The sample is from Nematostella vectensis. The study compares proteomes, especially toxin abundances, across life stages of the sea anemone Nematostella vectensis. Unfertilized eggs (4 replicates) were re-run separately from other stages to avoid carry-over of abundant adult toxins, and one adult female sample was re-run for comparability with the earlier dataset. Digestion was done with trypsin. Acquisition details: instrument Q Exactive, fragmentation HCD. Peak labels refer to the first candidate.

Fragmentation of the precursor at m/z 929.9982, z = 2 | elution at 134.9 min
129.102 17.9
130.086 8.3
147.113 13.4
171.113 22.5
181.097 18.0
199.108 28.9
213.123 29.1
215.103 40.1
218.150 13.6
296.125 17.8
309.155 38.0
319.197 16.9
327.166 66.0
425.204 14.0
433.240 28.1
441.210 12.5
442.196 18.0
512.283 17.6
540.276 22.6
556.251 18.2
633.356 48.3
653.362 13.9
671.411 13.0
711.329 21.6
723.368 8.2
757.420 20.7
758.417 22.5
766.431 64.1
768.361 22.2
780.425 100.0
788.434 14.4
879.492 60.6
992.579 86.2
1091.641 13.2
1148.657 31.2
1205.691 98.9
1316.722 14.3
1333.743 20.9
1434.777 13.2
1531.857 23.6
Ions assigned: y1-H2O 129.102 | y1-NH3 130.086 | y1 147.113 | internal PT-CO 171.113 | internal PT-H2O 181.097 | internal PT 199.108 | b2 213.123 | internal VD 215.103 | y2 218.150 | internal PTQ-H2O 309.155 | y3 319.197 | internal PTQ 327.166 | b4 425.204 | y4 433.240 | internal PTQGG 441.210 | internal DPTQ 442.196 | internal PTQGGV 540.276 | y6 633.356 | b7 711.329 | y15-H2O^2 757.420 | y15^2 766.431 | b8 768.361 | y7 780.425 | y8 879.492 | y9 992.579 | y10 1091.641 | y11 1148.657 | y12 1205.691 | y13-NH3 1316.722 | y13 1333.743 | y14 1434.777 | y15 1531.857
Interpretation: [Acetyl]-AVDPTQGGVLVFSLNTAK (very strong)
Calculated monoisotopic mass: 1857.9836 Da | Explained intensity: 89% | Backbone bonds with an ion: 15 of 17 | Protein's organism: Nematostella vectensis | Neutral mass: 1857.982 Da